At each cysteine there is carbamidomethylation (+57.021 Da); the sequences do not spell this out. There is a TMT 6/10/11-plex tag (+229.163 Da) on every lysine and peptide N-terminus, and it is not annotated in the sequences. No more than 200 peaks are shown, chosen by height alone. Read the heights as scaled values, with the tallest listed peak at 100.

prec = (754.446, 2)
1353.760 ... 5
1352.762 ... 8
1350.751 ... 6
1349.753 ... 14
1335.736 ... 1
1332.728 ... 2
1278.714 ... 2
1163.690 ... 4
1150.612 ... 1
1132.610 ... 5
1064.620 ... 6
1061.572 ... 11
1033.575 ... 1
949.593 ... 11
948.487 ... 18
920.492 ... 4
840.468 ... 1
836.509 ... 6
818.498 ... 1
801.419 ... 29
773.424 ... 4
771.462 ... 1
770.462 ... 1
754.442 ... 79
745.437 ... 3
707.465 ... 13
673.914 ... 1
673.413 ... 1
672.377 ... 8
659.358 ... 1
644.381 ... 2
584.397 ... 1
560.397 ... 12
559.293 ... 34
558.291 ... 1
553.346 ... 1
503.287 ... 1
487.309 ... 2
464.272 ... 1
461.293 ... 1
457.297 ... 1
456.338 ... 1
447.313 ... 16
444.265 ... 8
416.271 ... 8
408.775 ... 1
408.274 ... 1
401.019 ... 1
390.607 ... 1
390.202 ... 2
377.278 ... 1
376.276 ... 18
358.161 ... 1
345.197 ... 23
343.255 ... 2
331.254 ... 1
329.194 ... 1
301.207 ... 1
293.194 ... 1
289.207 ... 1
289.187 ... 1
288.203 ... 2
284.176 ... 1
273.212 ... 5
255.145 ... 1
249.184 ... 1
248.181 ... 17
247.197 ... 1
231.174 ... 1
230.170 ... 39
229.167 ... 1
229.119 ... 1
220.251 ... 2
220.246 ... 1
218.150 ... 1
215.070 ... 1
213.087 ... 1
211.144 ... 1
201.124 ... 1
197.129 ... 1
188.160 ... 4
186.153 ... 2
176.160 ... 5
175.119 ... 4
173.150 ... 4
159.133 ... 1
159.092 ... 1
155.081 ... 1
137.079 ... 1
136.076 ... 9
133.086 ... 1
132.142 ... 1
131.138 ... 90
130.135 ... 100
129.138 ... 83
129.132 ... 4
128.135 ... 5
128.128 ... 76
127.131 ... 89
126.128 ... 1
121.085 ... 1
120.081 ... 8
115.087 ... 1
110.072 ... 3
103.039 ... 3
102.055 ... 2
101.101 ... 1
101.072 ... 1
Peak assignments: 102.055 = E immonium, 120.081 = F immonium, 121.085 = F immonium isotope, 126.128 = reporter, 127.131 = reporter, 128.128 = reporter, 128.135 = reporter, 129.132 = reporter, 129.138 = reporter, 130.135 = reporter, 131.138 = reporter, 132.142 = reporter isotope, 201.124 = int DL-CO, 229.119 = int DL, 230.170 = intact tag, 231.174 = intact tag isotope, 345.197 = b1+, 358.161 = int DLE, 376.276 = y1+, 377.278 = y1+ isotope, 390.202 = int LEF, 416.271 = a2+, 444.265 = b2+, 447.313 = y2+, 503.287 = int LEFL, 559.293 = b3+, 560.397 = y3+, 644.381 = a4+, 672.377 = b4+, 707.465 = y4+, 745.437 = parent-H2O++, 754.442 = parent++, 773.424 = a5+, 801.419 = b5+, 818.498 = y5-H2O+, 836.509 = y5+, 920.492 = a6+, 948.487 = b6+, 949.593 = y6+, 1033.575 = a7+, 1061.572 = b7+, 1064.620 = y7+, 1132.610 = b8+, 1163.690 = y8+
Peptide call: DVDLEFLAK
Reliability: high
PTMs: only the fixed ones
Monoisotopic mass: 1506.8699 Da
Explained intensity: 86%
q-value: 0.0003
Source protein: Transitional endoplasmic reticulum ATPase (VCP, P55072)
Residues: 669-677
Measured neutral mass: 1506.877 Da
Stretches of unproven order: none

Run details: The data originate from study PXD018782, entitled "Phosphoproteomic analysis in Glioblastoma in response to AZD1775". The sample under study is from Homo sapiens. The protease used was trypsin. The fragments were produced by HCD.